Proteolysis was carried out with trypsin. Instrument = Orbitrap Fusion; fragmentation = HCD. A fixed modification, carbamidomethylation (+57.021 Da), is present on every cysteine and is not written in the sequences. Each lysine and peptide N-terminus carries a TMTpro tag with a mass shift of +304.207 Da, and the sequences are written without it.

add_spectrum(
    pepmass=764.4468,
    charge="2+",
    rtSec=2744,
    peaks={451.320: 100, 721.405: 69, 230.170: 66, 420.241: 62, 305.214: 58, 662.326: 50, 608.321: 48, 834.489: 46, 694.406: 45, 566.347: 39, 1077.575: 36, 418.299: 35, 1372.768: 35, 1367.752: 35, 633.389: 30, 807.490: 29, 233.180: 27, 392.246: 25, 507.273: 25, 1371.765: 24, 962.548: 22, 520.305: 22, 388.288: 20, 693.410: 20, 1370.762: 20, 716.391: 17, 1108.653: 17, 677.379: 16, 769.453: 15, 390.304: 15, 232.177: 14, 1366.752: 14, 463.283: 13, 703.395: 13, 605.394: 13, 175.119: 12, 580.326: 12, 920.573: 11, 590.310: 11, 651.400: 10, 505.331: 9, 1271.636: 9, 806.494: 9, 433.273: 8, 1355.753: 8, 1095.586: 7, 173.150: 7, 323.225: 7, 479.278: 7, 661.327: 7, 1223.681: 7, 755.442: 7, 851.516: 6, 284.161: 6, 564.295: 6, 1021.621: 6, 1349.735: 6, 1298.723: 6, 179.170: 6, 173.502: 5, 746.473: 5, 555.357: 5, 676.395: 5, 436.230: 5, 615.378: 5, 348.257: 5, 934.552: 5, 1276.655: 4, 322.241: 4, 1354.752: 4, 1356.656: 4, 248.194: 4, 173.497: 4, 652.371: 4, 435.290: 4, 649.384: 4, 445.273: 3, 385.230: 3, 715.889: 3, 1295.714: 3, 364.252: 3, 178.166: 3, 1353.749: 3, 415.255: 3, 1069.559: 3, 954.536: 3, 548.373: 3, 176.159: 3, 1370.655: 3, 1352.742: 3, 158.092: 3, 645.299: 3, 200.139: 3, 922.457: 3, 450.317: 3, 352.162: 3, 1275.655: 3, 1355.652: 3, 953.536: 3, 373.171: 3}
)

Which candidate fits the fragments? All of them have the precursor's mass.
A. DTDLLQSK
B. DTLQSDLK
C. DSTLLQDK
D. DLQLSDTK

C

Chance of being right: 99%
Peak annotations:
* 305.214 = whole tag
* 392.246 = a1
* 415.255 = int STLL
* 420.241 = b1
* 451.320 = y1
* 479.278 = a2
* 507.273 = b2
* 566.347 = y2
* 580.326 = a3
* 590.310 = b3-H2O
* 608.321 = b3
* 676.395 = y3-H2O
* 677.379 = y3-NH3
* 693.410 = a4
* 694.406 = y3
* 703.395 = b4-H2O
* 721.405 = b4
* 755.442 = parent-H2O^2
* 806.494 = a5
* 807.490 = y4
* 834.489 = b5
* 920.573 = y5
* 934.552 = a6
* 962.548 = b6
* 1021.621 = y6
* 1077.575 = b7
* 1108.653 = y7